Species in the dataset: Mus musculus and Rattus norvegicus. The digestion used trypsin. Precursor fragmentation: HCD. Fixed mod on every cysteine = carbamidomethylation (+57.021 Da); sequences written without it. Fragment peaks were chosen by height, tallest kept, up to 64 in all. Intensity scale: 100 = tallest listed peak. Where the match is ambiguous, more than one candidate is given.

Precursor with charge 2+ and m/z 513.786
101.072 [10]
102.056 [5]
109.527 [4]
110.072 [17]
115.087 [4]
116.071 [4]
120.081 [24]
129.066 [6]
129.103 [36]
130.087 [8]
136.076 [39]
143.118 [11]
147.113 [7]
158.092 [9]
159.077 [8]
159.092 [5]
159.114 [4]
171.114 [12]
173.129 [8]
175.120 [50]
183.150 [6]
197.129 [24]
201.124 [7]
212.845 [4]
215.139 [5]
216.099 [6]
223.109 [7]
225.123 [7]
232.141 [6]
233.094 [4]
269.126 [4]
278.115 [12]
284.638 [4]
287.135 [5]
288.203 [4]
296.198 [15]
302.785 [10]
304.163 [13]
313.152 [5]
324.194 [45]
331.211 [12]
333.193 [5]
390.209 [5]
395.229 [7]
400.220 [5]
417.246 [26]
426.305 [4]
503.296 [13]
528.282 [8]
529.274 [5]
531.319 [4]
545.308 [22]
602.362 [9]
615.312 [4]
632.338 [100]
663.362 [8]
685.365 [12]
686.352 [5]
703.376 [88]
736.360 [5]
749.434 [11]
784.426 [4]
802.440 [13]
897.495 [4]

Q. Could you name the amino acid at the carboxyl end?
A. R, arginine.

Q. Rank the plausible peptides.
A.
* (pyro)-QIVASQLER - very strong

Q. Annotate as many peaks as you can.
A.
y5 632.338
y6 703.376
y1 175.120
b3 324.194
y3 417.246
a2 197.129
y4 545.308
a3 296.198
y7 802.440
y2 304.163
y6-H2O 685.365
int(VA) 171.114
int(VA-CO) 143.118
immonium Q 101.072
y1-NH3 158.092
y4-NH3 528.282
int(AS) 159.077
b4 395.229
b2 225.123
int(SQ) 216.099
immonium E 102.056
y3-NH3 400.220
y6-NH3 686.352
y2-NH3 287.135
y5-NH3 615.312
y7-H2O 784.426

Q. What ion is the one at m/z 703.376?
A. mz=703.376; ion=y6; description=the last 6 residues (ASQLER), charge 1+